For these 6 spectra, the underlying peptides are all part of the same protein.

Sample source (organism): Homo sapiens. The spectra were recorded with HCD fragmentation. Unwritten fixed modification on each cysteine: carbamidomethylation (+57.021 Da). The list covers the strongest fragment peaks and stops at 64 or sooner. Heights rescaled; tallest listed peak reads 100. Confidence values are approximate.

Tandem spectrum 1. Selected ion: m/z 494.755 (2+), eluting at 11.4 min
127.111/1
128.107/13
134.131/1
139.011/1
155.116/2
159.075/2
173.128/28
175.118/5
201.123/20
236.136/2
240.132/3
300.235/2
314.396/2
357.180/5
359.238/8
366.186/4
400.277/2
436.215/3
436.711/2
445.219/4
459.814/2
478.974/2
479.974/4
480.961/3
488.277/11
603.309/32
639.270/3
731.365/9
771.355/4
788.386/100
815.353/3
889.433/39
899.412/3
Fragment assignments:
175.118: y1
359.238: y3
488.277: y4
603.309: y5
731.365: y6
366.186: y6++
788.386: y7
889.433: y8
445.219: y8++
201.123: b2
357.180: y6-H2O++
771.355: y7-NH3
436.215: y8-H2O++
436.711: y8-NH3++
240.132: b3-H2O
173.128: a2
159.075: internal-TG
Peptide call: VTGQDEAIR
Estimated confidence: firm
Next best: none found

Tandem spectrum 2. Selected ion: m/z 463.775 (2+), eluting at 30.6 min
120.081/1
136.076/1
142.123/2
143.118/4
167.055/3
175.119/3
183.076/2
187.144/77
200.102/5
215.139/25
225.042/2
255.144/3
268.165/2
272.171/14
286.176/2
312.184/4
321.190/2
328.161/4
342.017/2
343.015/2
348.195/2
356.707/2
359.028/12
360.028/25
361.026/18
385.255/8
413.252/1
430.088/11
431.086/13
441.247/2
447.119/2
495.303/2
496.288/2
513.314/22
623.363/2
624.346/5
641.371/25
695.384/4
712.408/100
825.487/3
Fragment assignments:
175.119: y1
272.171: y2
385.255: y3
513.314: y4
641.371: y5
321.190: y5++
712.408: y6
356.707: y6++
825.487: y7
413.252: y7++
215.139: b2
286.176: b3
255.144: y2-NH3
495.303: y4-H2O
496.288: y4-NH3
624.346: y5-NH3
695.384: y6-NH3
348.195: y6-NH3++
268.165: b3-H2O
187.144: a2
200.102: internal-AQ
328.161: internal-AQQ
441.247: internal-LAQQ
Peptide call: TLAQQLPR
Estimated confidence: firm
Next best: none found

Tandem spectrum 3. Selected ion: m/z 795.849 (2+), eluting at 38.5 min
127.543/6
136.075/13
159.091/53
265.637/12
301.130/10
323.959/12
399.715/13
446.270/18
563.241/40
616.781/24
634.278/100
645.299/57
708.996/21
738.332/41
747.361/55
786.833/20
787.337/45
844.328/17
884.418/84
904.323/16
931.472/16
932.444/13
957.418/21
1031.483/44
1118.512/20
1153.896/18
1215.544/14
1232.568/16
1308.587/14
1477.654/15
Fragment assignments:
563.241: y5
634.278: y6
747.361: y7
884.418: y8
1031.483: y9
1118.512: y10
1232.568: y11
616.781: y11++
738.332: y13++
844.328: b7
957.418: b8
1215.544: y11-NH3
786.833: precursor-H2O++
787.337: precursor-NH3++
301.130: internal-WN
159.091: imm(W)
Peptide call: DGWNSFHIASREGD
Estimated confidence: firm
Next best: none found

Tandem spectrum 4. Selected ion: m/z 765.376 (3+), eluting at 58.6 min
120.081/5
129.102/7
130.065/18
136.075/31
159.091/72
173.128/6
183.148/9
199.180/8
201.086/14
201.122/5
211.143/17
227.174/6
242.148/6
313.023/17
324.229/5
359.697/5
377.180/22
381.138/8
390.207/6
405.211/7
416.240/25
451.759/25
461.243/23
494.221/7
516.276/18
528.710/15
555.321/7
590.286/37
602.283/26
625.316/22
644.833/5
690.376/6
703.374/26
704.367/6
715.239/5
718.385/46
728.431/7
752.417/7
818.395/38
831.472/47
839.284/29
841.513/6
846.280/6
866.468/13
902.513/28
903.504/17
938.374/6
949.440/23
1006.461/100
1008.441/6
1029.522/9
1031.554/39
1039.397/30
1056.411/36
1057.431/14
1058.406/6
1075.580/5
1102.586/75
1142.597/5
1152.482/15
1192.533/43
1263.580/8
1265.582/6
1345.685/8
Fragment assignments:
390.207: y3
461.243: y4
590.286: y5
703.374: y6
818.395: y7
949.440: y8
1006.461: y9
1192.533: y10
1263.580: y11
555.321: b5
718.385: b6
359.697: b6++
831.472: b7
416.240: b7++
902.513: b8
451.759: b8++
1031.554: b9
516.276: b9++
1102.586: b10
644.833: b11++
1345.685: b12
201.086: internal-AE
136.075: imm(Y)
159.091: imm(W)
Peptide call: RDVLAYLAEAWGMDIEATNR
Estimated confidence: firm
Next best: none found

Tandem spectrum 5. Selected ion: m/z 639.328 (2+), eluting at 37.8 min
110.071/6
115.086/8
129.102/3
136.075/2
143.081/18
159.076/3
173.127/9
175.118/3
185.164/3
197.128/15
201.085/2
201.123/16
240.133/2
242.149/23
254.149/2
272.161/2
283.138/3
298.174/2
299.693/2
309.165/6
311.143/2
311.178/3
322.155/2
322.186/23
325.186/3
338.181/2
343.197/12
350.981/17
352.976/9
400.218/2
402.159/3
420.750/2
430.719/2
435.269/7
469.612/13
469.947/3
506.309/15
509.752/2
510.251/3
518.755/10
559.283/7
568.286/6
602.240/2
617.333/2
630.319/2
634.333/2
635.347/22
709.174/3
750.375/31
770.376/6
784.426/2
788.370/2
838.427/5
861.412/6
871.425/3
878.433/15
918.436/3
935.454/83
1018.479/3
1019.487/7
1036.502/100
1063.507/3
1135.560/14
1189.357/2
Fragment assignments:
322.186: y2
435.269: y3
506.309: y4
635.347: y5
750.375: y6
878.433: y7
935.454: y8
1036.502: y9
518.755: y9++
1135.560: y10
568.286: y10++
143.081: b2
242.149: b3
343.197: b4
400.218: b5
617.333: y5-H2O
861.412: y7-NH3
430.719: y7-H2O++
918.436: y8-NH3
509.752: y9-H2O++
559.283: y10-H2O++
325.186: b4-H2O
115.086: a2
630.319: precursor-H2O++
159.076: internal-TG
173.127: internal-VT-CO
201.085: internal-EA
201.123: internal-VT
254.149: internal-AVT-H2O
272.161: internal-AVT
402.159: internal-TGQD
Peptide call: AAVTGQDEAIRF
Estimated confidence: firm
Next best: none found

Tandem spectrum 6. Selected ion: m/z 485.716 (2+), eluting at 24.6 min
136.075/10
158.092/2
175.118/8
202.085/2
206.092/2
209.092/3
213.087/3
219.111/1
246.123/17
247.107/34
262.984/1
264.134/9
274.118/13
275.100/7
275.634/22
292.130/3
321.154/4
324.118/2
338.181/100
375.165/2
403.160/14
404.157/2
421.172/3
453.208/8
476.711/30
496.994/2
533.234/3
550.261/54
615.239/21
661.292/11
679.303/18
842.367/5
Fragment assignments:
175.118: y1
338.181: y2
453.208: y3
550.261: y4
275.634: y4++
679.303: y5
842.367: y6
292.130: b2
421.172: b3
158.092: y1-NH3
321.154: y2-NH3
533.234: y4-NH3
661.292: y5-H2O
274.118: b2-H2O
275.100: b2-NH3
403.160: b3-H2O
615.239: b5-H2O
264.134: a2
476.711: precursor-H2O++
213.087: internal-PD
136.075: imm(Y)
Peptide call: QYEPDYR
Estimated confidence: firm
Next best: none found

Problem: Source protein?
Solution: Ankyrin repeat domain-containing protein 16 (ANKRD16, Q6P6B7).

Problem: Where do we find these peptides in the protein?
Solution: RDVLAYLAEAWGMDIEATNR (50-69), DGWNSFHIASREGD (136-149), QYEPDYR (195-201), AAVTGQDEAIRF (246-257), VTGQDEAIR (248-256), TLAQQLPR (340-347).

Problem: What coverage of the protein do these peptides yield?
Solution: 17% coverage, from 61 of 361 residues.